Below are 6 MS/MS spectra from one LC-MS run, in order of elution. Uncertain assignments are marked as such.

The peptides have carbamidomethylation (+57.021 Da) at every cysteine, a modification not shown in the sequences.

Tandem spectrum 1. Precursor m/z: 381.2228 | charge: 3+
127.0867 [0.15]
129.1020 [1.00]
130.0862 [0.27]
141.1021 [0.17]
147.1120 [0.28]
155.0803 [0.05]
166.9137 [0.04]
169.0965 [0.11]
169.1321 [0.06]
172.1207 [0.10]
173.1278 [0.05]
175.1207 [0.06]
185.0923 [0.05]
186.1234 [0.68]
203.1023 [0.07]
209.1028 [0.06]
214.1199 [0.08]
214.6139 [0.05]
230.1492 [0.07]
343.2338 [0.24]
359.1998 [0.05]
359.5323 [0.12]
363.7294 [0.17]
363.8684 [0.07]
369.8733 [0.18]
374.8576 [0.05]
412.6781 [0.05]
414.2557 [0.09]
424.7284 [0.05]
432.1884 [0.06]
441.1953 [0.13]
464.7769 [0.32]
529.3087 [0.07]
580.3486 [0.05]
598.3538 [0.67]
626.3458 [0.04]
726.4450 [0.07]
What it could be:
* NVTTKPSAPVK, probability 99%
Formula: C50H88N14O16 | Share of listed intensity explained: 76% | Species: Cricetulus griseus
Labelled peaks:
147.1120	y(1)
343.2338	y(3)
172.1207	y(3)^2
598.3538	y(6)
726.4450	y(7)
363.7294	y(7)^2
414.2557	y(8)^2
464.7769	y(9)^2
214.1199	b(2)
129.1020	y(1)-18
130.0862	y(1)-17
580.3486	y(6)-18
186.1234	a(2)
141.1021	internal AP-28
169.0965	internal AP
185.0923	internal PS
203.1023	internal TT
230.1492	internal TK

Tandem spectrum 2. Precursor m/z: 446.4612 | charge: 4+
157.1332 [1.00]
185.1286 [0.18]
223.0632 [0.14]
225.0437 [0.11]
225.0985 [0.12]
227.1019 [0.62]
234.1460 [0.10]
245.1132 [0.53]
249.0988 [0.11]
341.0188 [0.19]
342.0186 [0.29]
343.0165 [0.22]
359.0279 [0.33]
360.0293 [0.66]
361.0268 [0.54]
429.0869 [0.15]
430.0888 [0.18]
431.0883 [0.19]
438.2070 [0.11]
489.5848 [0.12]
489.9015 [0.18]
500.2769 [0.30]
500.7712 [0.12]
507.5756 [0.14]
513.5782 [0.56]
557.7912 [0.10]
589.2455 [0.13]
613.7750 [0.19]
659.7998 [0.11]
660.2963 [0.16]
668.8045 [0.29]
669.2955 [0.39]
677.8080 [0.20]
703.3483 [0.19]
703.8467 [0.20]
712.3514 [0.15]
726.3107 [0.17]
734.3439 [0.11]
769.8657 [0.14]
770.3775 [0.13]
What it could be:
* ALQHSYLHKEESDPE, probability 60%
Labelled peaks:
245.1132	y(2)
185.1286	b(2)
712.3514	b(12)^2
769.8657	b(13)^2
513.5782	b(13)^3
227.1019	y(2)-18
703.3483	b(12)-18^2
157.1332	a(2)
703.8467	b(12)-18^2 isotope

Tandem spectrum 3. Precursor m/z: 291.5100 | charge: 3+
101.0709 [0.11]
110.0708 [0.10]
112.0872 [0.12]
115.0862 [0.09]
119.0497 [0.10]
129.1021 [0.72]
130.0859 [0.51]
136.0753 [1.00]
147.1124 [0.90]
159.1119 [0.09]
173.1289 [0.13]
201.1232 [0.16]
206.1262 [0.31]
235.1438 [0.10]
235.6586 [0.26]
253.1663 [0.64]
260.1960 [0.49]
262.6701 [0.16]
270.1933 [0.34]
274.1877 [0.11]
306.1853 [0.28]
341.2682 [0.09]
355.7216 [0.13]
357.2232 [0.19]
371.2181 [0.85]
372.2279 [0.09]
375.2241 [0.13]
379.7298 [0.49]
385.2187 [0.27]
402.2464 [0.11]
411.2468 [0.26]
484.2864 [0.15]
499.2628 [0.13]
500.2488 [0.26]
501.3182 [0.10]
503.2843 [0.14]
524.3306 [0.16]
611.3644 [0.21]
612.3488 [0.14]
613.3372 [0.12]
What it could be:
* IRDIDLK, probability 99%
Formula: C38H69N11O12 | Share of listed intensity explained: 51%
Labelled peaks:
147.1124	y(1)
260.1960	y(2)
375.2241	y(3)
270.1933	b(2)
385.2187	b(3)
613.3372	b(5)
129.1021	y(1)-18
130.0859	y(1)-17
371.2181	y(6)-18^2
253.1663	b(2)-17
357.2232	a(3)
500.2488	internal RDID
112.0872	Imm-R-17

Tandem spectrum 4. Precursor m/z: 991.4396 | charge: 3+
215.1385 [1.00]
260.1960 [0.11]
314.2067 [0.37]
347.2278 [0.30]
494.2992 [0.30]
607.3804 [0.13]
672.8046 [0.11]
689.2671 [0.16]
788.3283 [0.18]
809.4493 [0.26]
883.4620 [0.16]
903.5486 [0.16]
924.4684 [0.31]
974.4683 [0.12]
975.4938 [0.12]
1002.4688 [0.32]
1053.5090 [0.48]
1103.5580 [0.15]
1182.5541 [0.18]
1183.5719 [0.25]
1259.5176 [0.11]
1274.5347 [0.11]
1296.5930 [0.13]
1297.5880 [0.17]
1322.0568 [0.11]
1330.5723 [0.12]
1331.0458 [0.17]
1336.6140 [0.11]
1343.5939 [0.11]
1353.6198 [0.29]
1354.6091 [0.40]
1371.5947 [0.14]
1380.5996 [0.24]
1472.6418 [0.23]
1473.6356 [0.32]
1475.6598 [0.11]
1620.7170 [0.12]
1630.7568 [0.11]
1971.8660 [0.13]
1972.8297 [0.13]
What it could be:
* TLVLDCHYPEDEFGNEEDSDIFSIK, probability 99%
Formula: C130H190N30O48S | Share of listed intensity explained: 59%
Labelled peaks:
260.1960	y(2)
347.2278	y(3)
494.2992	y(4)
607.3804	y(5)
809.4493	y(7)
924.4684	y(8)
1053.5090	y(9)
1182.5541	y(10)
1296.5930	y(11)
1353.6198	y(12)
215.1385	b(2)
314.2067	b(3)
1002.4688	b(8)
1343.5939	b(11)
1472.6418	b(12)
1297.5880	y(11) isotope
1473.6356	b(12) isotope

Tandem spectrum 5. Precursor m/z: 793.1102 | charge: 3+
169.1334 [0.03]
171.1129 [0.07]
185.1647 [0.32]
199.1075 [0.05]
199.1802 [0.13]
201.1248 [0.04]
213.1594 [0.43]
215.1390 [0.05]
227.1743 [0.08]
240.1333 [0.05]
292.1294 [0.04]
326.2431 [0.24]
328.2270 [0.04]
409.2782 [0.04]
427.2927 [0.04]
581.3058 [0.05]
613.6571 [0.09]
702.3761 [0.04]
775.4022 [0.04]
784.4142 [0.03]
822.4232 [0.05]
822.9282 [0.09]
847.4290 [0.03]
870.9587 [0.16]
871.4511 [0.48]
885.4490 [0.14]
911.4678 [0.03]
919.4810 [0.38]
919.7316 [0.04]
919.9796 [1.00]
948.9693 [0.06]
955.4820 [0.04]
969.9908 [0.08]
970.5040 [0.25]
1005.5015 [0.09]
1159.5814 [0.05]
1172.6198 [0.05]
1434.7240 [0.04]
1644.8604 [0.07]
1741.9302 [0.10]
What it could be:
* VILITPPPLGEAAWEKECILK, probability 90%
Formula: C111H181N25O30S | Share of listed intensity explained: 35%
Labelled peaks:
919.4810	y(7)
822.4232	y(14)^2
870.9587	y(15)^2
969.9908	y(17)^2
213.1594	b(2)
326.2431	b(3)
1159.5814	y(9)-17
185.1647	a(2)
822.9282	y(14)^2 isotope

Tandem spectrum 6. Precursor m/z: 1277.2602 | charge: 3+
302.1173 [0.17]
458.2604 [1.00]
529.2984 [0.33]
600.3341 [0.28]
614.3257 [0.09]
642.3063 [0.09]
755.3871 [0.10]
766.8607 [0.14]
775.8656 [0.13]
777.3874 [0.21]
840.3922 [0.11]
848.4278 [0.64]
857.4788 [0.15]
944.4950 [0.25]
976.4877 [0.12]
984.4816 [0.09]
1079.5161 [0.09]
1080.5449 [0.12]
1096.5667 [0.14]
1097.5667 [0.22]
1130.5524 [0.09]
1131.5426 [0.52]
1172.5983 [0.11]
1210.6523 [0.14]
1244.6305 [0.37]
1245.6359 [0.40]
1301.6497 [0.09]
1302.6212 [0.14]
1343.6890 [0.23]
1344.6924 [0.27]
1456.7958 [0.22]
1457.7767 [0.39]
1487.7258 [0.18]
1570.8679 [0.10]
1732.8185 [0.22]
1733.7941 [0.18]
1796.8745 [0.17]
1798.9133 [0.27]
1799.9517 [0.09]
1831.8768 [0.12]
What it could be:
* (ac)-MQPPGPPPAYAPANGDFTFVSSADAEDLSGSIAAPDVK, probability 90%
Formula: C170H253N41O58S | Share of listed intensity explained: 41% | Species: Cricetulus griseus
Labelled peaks:
458.2604	y(4)
529.2984	y(5)
600.3341	y(6)
857.4788	y(9)
944.4950	y(10)
1172.5983	y(12)
1301.6497	y(13)
1487.7258	y(15)
1732.8185	y(18)
1831.8768	y(19)
302.1173	b(2)
1131.5426	b(11)-18
1733.7941	b(17)-17

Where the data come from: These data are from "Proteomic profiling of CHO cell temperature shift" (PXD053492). The sample was prepared from Cricetulus griseus. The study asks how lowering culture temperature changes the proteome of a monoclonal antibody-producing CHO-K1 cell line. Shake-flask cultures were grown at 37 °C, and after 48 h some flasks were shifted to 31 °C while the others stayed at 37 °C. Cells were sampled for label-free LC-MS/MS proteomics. Experimental condition: strain: CHO-K1 (monoclonal antibody producing); material: cells; medium: SFM-II; treatment: 37 °C (no shift). Proteins were proteolysed with trypsin. The instrument in this experiment was Orbitrap Eclipse; ions were fragmented by HCD.